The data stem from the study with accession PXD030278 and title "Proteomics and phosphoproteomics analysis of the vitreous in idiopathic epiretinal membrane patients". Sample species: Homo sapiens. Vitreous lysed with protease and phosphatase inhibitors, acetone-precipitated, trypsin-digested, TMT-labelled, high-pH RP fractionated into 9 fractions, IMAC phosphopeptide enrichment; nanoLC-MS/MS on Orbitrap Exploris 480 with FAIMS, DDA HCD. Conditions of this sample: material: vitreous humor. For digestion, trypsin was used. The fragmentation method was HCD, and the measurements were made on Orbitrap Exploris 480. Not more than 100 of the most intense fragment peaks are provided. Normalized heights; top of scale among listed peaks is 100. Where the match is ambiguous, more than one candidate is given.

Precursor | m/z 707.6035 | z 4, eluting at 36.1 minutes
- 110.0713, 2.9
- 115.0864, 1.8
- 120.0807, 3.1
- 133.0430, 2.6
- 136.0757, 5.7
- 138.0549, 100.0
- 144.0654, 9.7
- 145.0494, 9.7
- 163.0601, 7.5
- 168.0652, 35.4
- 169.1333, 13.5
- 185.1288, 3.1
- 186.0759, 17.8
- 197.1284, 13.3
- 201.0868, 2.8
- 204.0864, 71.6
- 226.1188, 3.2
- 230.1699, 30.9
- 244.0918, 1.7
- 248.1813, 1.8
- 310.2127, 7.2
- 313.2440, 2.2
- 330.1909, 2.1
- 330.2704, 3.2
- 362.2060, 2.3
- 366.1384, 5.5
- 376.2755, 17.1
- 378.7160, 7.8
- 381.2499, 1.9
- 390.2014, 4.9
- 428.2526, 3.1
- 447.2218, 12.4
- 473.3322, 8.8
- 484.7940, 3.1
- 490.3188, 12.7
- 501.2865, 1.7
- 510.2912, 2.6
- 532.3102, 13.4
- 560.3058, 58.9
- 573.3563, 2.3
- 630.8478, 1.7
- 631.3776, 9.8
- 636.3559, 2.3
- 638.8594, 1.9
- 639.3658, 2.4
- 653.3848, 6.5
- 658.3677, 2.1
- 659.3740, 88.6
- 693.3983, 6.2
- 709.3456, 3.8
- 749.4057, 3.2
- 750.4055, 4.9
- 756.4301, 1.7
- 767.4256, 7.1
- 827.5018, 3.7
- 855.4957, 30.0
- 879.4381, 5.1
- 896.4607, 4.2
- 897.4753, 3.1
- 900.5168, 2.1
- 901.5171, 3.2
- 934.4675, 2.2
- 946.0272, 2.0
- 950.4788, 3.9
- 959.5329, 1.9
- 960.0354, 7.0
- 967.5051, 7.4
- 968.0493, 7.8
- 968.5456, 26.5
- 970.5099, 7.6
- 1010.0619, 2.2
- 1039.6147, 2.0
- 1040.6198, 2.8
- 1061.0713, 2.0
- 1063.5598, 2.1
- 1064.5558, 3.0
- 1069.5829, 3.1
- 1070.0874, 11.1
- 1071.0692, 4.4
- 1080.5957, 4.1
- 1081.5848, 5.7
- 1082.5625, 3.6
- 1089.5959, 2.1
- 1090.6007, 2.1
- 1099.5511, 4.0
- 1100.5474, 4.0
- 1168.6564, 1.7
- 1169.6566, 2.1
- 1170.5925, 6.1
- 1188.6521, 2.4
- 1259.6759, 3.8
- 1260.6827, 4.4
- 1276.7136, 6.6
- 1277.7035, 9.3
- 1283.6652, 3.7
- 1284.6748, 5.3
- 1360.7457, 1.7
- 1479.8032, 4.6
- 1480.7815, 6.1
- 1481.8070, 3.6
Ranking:
  [TMT6plex]-C[Carbamidomethyl]GLVPVLAENYN[Glycan:HexNAc2Hex3]K[TMT6plex]	fairly confident, 90%
Chemical formula: C115[13C]8H201N21[15N]2O49S
Precursor mass error: -0.9 ppm
Share of listed intensity explained: 75%
Bond coverage: 12 of 12
From protein: Serotransferrin (TF, P02787)
Measured neutral mass: 2826.385 Da
Order taken from the database: none
Fragment matches:
376.28: y1+
490.32: y2+
653.38: y3+
767.43: y4+
896.46: y5+
967.51: y6+
1080.60: y7+
1276.71: y9+
638.86: y9++
390.20: b1+
447.22: b2+
560.31: b3+
659.37: b4+
756.43: b5+
855.50: b6+
1039.61: b8+
1168.66: b9+
636.36: y3-NH3+
750.41: y4-NH3+
879.44: y5-NH3+
950.48: y6-NH3+
1063.56: y7-NH3+
1259.68: y9-NH3+
362.21: a1+
532.31: a3+
631.38: a4+
827.50: a6+
138.05: oxonium HexNAc fragment
144.07: oxonium HexNAc fragment
168.07: oxonium HexNAc-2H2O
186.08: oxonium HexNAc-H2O
204.09: oxonium HexNAc
366.14: oxonium HexHexNAc
968.05: Y0++
1069.58: Y1++
169.13: internal VP-CO
185.13: internal LA
197.13: internal VP
201.09: internal AE
244.09: internal EN
310.21: internal LVP
381.25: internal PVLA
510.29: internal PVLAE
133.04: imm(C(cam))
136.08: imm(Y)
230.17: whole tag
639.37: y9++ isotope
1169.66: b9+ isotope
1260.68: y9-NH3+ isotope